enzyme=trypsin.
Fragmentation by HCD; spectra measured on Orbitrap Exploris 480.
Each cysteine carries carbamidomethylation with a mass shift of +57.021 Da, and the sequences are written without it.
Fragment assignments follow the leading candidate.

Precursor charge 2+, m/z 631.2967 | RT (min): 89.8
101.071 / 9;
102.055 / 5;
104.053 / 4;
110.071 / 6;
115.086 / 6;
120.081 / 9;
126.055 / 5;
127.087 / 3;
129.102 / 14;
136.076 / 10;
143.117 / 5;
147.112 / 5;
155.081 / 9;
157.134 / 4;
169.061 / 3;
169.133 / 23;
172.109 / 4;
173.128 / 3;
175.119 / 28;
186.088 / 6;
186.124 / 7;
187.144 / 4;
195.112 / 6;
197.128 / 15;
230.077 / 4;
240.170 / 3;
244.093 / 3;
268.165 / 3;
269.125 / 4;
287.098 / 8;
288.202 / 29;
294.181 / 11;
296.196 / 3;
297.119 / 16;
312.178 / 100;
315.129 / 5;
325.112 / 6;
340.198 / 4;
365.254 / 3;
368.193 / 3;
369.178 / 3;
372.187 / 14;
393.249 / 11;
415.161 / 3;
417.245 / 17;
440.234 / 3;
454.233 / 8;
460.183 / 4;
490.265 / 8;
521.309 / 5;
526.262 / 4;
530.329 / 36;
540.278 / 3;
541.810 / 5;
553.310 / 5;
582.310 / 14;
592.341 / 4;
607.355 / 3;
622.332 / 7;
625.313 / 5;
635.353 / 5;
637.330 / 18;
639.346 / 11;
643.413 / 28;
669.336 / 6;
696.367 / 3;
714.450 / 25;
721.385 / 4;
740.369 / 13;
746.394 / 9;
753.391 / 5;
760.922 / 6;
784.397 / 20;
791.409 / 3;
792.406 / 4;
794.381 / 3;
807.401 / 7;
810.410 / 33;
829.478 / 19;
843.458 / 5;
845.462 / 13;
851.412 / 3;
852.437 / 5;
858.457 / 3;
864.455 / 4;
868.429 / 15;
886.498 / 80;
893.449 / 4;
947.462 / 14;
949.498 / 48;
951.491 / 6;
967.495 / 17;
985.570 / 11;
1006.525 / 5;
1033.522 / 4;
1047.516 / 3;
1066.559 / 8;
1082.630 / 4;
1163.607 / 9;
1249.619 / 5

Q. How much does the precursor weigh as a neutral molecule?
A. 1260.579 Da, obtained as 2 × (m/z − 1.00728).

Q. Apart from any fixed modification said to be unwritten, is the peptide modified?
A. No modification to report.

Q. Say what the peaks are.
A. 101.071 -> Imm-Q, 102.055 -> a1, 120.081 -> Imm-F, 136.076 -> Imm-Y, 169.061 -> b2-H2O, 175.119 -> y1, 288.202 -> y2, 297.119 -> b3-H2O, 315.129 -> b3, 460.183 -> b4-H2O, 490.265 -> y4, 637.330 -> y5, 784.397 -> y6, 947.462 -> y7

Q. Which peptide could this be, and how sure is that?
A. EGQYFFSDIR (high, 99%)
Probably co-isolated: GKGEPGIGGGPVGDALIEIR, charge 3, m/z 631.35; its peaks: 186.124 -> b2, 372.187 -> b4, 417.245 -> y3, 526.262 -> b6, 530.329 -> y4, 639.346 -> b7, 643.413 -> y5, 696.367 -> b8, 714.450 -> y6, 753.391 -> b9, 810.410 -> b10, 829.478 -> y7, 886.498 -> y8, 985.570 -> y9, 1006.525 -> b12, 1249.619 -> b15